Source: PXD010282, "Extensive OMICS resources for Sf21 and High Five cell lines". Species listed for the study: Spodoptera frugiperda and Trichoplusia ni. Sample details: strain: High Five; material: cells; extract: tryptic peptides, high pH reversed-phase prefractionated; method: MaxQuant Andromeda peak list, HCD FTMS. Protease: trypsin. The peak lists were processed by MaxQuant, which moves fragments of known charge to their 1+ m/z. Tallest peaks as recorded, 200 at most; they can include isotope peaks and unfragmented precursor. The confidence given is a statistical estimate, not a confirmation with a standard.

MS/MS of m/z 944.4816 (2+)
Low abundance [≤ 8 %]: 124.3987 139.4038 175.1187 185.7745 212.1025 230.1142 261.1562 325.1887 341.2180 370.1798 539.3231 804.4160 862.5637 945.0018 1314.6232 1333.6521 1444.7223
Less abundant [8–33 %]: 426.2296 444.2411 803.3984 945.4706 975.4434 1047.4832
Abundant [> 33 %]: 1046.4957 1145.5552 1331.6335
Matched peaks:
m/z 175.12: y1 +R
m/z 803.40: y7
m/z 975.44: y9 +GD
m/z 1046.50: y10 +A
m/z 1145.56: y11 +V
m/z 1331.63: y12 +W
m/z 1444.72: y13 +I
m/z 444.24: b4
m/z 1314.62: y12-NH3
m/z 325.19: b3-H2O
m/z 426.23: b4-H2O
m/z 539.32: b5-H2O
m/z 212.10: int TQ-H2O
m/z 230.11: int TQ
First choice: ITQTIWVAGDLNNAESR, probable
Monoisotopic mass: 1886.9486 Da; Mass error: +0.0 ppm; Backbone bonds with an ion: 7 of 16; Protein match: UDP-glucose:glycoprotein glucosyltransferase (LOC113492729, A0A7E5VCZ8); Position in protein: 764-780; Species: Trichoplusia ni; Observed mass: 1886.949 Da; Residues whose order the peaks leave open: I1-T4, G9-D10, L11-S16